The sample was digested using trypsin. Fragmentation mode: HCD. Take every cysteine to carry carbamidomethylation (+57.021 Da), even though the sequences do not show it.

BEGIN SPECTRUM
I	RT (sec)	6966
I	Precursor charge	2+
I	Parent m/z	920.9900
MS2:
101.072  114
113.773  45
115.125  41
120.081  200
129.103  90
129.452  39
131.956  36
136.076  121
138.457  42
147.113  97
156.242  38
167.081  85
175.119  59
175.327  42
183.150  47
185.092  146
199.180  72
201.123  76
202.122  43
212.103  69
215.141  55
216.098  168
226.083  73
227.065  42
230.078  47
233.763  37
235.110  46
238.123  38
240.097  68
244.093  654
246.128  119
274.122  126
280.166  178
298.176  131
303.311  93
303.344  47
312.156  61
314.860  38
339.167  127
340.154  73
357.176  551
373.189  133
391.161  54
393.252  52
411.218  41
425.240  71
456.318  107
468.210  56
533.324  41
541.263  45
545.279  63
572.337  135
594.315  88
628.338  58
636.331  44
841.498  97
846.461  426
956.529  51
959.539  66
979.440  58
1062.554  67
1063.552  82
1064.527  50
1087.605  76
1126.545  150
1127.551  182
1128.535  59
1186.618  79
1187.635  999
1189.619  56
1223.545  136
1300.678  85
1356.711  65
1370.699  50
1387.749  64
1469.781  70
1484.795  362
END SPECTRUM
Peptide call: NELPSLPMLPSEATLTK
How sure: 0.99
Elemental formula: C81H137N19O27S | Matched intensity: 54% | Backbone bonds with an ion: 9 of 16 | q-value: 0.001 | Stretches of unproven order: N1-E2, P7-M8, P10-E12, A13-T16
Assignments: 1187.635 y11, 244.093 b2, 357.176 b3, 846.461 y8, 1484.795 y14, 280.166 internal-LPS-18, 216.098 a2, 185.092 internal-PS, 298.176 internal-LPS, 339.167 b3-18, 147.113 y1, 129.103 y1-18, 594.315 y11(2+), 167.081 internal-PS-18, 201.123 internal-SL, 226.083 b2-18, 340.154 b3-17, 959.539 y9, 1387.749 y13, 1370.699 y13-17, 541.263 b5, 636.331 b6-18, 227.065 b2-17, 533.324 y5